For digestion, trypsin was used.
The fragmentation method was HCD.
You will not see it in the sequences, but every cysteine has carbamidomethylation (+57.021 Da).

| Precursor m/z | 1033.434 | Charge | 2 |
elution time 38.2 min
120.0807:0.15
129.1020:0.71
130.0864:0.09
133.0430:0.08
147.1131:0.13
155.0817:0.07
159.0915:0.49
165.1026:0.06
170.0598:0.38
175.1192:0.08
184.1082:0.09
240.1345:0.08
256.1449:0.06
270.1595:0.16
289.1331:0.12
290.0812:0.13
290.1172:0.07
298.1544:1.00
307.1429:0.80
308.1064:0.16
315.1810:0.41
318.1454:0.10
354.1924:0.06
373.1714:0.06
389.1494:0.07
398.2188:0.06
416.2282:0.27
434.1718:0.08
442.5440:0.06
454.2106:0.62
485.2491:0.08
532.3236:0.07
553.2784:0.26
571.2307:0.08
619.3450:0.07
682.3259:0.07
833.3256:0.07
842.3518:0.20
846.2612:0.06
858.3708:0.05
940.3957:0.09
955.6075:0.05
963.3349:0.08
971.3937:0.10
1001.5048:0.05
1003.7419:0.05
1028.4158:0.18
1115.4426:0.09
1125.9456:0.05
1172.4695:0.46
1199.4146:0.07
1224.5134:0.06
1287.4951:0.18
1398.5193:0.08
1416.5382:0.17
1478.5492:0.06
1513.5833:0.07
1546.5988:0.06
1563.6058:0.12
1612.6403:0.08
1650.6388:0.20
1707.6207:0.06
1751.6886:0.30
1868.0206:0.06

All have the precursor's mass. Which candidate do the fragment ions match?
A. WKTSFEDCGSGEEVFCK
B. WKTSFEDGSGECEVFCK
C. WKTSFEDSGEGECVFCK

Option: B; peptide: WKTSFEDGSGECEVFCK. The matched b and y ions number 16 for A, 20 for B and 18 for C.

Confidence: 0.99
Labelled peaks: 120.08: imm(F), 129.10: y(1)-H2O, 130.09: y(1)-NH3, 133.04: imm(C(cam)), 147.11: y(1), 159.09: imm(W), 289.13: y(2)-H2O, 290.08: int(EC), 290.12: y(2)-NH3, 298.15: b(2)-NH3, 307.14: y(2), 308.11: int(FC), 315.18: b(2), 389.15: int(CEV), 398.22: b(3)-H2O, 416.23: b(3), 454.21: y(3), 485.25: b(4)-H2O, 553.28: y(4), 682.33: y(5), 842.35: y(6), 940.40: y(16)^2+, 971.39: y(7), 1028.42: y(8), 1115.44: y(9), 1172.47: y(10), 1224.51: b(11), 1287.50: y(11), 1398.52: y(12)-H2O, 1416.54: y(12), 1513.58: b(13), 1563.61: y(13), 1650.64: y(14), 1751.69: y(15)